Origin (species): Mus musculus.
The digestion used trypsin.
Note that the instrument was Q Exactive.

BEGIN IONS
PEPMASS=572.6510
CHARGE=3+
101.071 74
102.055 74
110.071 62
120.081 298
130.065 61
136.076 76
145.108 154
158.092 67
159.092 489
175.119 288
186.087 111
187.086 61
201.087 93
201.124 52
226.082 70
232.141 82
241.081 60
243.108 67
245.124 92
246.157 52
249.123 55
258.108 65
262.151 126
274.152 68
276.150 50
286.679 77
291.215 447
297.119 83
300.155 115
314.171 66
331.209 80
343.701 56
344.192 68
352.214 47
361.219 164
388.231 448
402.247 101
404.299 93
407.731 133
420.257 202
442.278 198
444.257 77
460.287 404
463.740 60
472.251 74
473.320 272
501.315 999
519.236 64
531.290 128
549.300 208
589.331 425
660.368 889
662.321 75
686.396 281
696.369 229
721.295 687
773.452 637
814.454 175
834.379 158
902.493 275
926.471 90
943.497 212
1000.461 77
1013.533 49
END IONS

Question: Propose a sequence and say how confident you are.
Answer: [+144.1021]-SVGLANQELAEVVSR (99%)

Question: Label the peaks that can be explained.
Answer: {"b(4)": 501.315, "y(6)": 660.368, "y(7)": 773.452, "b(3)": 388.231, "y(5)": 589.331, "y(4)": 460.287, "y(1)": 175.119, "b(6)": 686.396, "y(8)": 902.493, "a(4)": 473.320, "b(8)": 943.497, "y(4)-H2O": 442.278, "b(7)": 814.454, "y(3)": 361.219, "intact tag": 145.108, "y(2)": 262.151, "internal AEV": 300.155, "internal AN": 186.087, "internal AE": 201.087, "y(2)-NH3": 245.124, "b(8)-NH3": 926.471, "b(1)": 232.141, "b(2)": 331.209, "Imm-Q": 101.071, "Imm-E": 102.055, "y(3)-NH3": 344.192, "internal NQ": 243.108, "y(1)-NH3": 158.092, "internal ELA": 314.171, "internal QE": 258.108, "y(9)-NH3": 1013.533}

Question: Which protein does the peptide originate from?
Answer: Arginase-2, mitochondrial (Arg2, O08691), residues 91 to 105.

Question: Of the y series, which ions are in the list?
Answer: y1, y2, y3, y4, y5, y6, y7 and y8.

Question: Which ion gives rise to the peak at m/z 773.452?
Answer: Ion: y(7). m/z: 773.452. Corresponds to the last 7 residues (LAEVVSR), charge 1+.